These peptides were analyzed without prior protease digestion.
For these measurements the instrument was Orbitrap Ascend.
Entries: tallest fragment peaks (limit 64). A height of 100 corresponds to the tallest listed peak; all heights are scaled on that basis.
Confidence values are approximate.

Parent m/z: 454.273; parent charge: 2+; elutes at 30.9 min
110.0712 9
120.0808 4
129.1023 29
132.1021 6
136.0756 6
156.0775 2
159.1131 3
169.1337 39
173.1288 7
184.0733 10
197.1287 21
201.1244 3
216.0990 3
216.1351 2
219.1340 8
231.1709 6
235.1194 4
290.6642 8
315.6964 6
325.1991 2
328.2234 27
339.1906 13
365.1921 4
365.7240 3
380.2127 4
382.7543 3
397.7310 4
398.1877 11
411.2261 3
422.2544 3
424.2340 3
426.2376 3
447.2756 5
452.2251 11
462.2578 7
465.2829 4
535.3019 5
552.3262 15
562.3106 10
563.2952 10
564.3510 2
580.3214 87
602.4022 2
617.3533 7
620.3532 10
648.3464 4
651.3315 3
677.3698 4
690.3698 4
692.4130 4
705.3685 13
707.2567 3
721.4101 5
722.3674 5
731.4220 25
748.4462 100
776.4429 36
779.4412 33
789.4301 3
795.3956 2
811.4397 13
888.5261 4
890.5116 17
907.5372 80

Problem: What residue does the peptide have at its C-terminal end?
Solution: Leucine or isoleucine (L/I).

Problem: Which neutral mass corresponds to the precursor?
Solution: Subtract 1.00728 from the m/z and multiply the result by 2: 906.531 Da.

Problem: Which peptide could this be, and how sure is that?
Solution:
#1 KSQVHPVL	almost certain, 99%

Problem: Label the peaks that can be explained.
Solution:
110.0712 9 immonium H
120.0808 4 unassigned
129.1023 29 unassigned
132.1021 6 y1
136.0756 6 unassigned
156.0775 2 unassigned
159.1131 3 unassigned
169.1337 39 unassigned
173.1288 7 unassigned
184.0733 10 unassigned
197.1287 21 unassigned
201.1244 3 unassigned
216.0990 3 unassigned
216.1351 2 b2
219.1340 8 unassigned
231.1709 6 y2
235.1194 4 unassigned
290.6642 8 b5++
315.6964 6 unassigned
325.1991 2 unassigned
328.2234 27 y3
339.1906 13 b6++
365.1921 4 internal-QVH
365.7240 3 unassigned
380.2127 4 b7-NH3++
382.7543 3 unassigned
397.7310 4 unassigned
398.1877 11 unassigned
411.2261 3 unassigned
422.2544 3 unassigned
424.2340 3 unassigned
426.2376 3 b4-NH3
447.2756 5 y4-H2O
452.2251 11 internal-SQVH
462.2578 7 unassigned
465.2829 4 y4
535.3019 5 unassigned
552.3262 15 a5
562.3106 10 b5-H2O
563.2952 10 b5-NH3
564.3510 2 y5
580.3214 87 b5
602.4022 2 unassigned
617.3533 7 unassigned
620.3532 10 unassigned
648.3464 4 unassigned
651.3315 3 unassigned
677.3698 4 b6
690.3698 4 unassigned
692.4130 4 y6
705.3685 13 unassigned
707.2567 3 unassigned
721.4101 5 unassigned
722.3674 5 unassigned
731.4220 25 unassigned
748.4462 100 a7
776.4429 36 b7
779.4412 33 y7
789.4301 3 unassigned
795.3956 2 unassigned
811.4397 13 unassigned
888.5261 4 unassigned
890.5116 17 unassigned
907.5372 80 p